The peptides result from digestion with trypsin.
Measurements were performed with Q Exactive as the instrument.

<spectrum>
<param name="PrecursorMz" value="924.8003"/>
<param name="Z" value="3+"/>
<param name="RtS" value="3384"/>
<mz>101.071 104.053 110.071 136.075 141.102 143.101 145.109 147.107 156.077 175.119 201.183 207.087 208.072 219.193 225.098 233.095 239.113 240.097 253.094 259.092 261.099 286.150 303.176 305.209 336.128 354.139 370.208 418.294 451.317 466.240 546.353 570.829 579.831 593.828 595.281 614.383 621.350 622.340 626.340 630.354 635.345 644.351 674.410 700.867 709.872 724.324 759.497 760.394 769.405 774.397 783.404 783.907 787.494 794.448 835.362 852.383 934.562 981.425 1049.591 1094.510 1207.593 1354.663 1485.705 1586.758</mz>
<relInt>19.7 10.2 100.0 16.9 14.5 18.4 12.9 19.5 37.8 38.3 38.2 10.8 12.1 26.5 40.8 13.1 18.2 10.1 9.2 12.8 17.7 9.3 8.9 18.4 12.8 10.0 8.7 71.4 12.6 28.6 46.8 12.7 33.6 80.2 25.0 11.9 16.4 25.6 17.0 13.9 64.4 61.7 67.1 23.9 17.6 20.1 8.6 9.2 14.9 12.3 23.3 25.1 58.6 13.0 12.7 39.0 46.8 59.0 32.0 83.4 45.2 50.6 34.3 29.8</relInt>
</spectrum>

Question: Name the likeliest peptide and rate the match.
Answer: [+304.2054]-LQQLFN[+0.9840]HTMFILEQEEYQR, 0.99

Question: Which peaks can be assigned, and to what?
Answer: y1 at 175.119 | y2 at 303.176 | y3 at 466.240 | y4 at 595.281 | y5 at 724.324 | y6 at 852.383 | y7 at 981.425 | y8 at 1094.510 | y9 at 1207.593 | y10 at 1354.663 | y11 at 1485.705 | y12 at 1586.758 | b1 at 418.294 | b2 at 546.353 | b3 at 674.410 | b4 at 787.494 | b5 at 934.562 | b6 at 1049.591 | b7 2+ at 593.828 | b8 2+ at 644.351 | b9 2+ at 709.872 | b10 2+ at 783.404 | y2-NH3 at 286.150 | y6-NH3 at 835.362 | b8-H2O 2+ at 635.345 | b9-H2O 2+ at 700.867 | b10-H2O 2+ at 774.397 | a4 at 759.497 | int N[+0.9840]H-CO at 225.098 | int TM at 233.095 | int HT at 239.113 | int N[+0.9840]H at 253.094 | int EE at 259.092 | int N[+0.9840]HT-H2O at 336.128 | int N[+0.9840]HT at 354.139 | int QQL at 370.208 | imm(Q) at 101.071 | imm(M) at 104.053 | imm(H) at 110.071 | imm(Y) at 136.075 | tag ion at 305.209 | b10 2+ iso1 at 783.907

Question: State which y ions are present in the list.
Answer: y1, y2, y3, y4, y5, y6, y7, y8, y9, y10, y11 and y12.